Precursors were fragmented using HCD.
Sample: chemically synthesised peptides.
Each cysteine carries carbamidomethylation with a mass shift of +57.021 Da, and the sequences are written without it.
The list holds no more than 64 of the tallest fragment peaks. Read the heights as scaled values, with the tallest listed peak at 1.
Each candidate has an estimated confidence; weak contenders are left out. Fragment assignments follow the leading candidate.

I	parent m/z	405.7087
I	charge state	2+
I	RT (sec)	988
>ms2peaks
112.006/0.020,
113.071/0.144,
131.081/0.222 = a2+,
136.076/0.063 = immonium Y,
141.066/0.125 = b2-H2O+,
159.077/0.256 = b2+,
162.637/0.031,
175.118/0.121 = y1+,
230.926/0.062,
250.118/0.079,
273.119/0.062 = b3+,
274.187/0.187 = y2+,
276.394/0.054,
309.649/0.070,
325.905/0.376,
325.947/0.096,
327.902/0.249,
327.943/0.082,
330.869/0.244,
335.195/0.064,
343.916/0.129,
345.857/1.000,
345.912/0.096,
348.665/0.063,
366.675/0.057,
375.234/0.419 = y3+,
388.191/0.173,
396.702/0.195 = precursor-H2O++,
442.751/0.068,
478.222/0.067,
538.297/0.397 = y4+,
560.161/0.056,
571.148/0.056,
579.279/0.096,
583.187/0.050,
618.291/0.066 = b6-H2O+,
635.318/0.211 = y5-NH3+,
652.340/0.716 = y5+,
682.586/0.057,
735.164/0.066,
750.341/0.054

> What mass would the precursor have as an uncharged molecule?
M = (m/z − 1.00728) × 2 = 809.403 Da.

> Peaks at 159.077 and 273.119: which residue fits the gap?
Between the peaks lies a gap of 114.042, matching asparagine (N), for which the residue mass is 114.043.

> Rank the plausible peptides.
1) GTNYTVR: 99%

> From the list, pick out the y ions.
y1, y2, y3, y4 and y5.

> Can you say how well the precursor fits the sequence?
By calculation the m/z is 405.7089, which means an error of -0.4 ppm.

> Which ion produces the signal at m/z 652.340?
m/z 652.340 is y5+: the last 5 residues (NYTVR), charge 1+.

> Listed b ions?
b2 and b3.